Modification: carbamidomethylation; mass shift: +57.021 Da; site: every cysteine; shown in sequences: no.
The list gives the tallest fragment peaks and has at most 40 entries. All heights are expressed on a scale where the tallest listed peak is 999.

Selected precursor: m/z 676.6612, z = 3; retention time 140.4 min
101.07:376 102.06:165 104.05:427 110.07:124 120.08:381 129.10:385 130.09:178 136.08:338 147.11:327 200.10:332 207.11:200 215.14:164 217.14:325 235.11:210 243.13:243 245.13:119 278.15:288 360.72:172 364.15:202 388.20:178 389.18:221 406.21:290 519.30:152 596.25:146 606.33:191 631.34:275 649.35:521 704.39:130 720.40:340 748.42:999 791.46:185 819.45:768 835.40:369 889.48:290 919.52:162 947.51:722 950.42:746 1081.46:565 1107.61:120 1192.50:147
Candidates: {"MRIFTVAQMDDNSIQMK": "99%"}
Monoisotopic mass: 2026.9638 Da | Bonds covered: 11 of 16 | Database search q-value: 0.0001 | Precursor neutral mass: 2026.962 Da
Fragment ions:
147.11  y1
278.15  y2
406.21  y3
519.30  y4
606.33  y5
835.40  y7
950.42  y8
1081.46  y9
649.35  b5
748.42  b6
819.45  b7
947.51  b8
129.10  y1-H2O
130.09  y1-NH3
388.20  y3-H2O
389.18  y3-NH3
1192.50  y10-NH3
631.34  b5-H2O
791.46  a7
919.52  a8
200.10  int(AQ)
101.07  imm. Q
104.05  imm. M
120.08  imm. F

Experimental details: Source species: Homo sapiens. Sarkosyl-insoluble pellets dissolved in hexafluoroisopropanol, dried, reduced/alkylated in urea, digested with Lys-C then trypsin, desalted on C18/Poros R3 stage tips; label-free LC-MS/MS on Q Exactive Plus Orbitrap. Sample details: material: brain; extract: sarkosyl-insoluble fraction; method: label-free LC-MS/MS, Q Exactive Plus. Digestion protease: trypsin. Tandem mass spectra were obtained by HCD.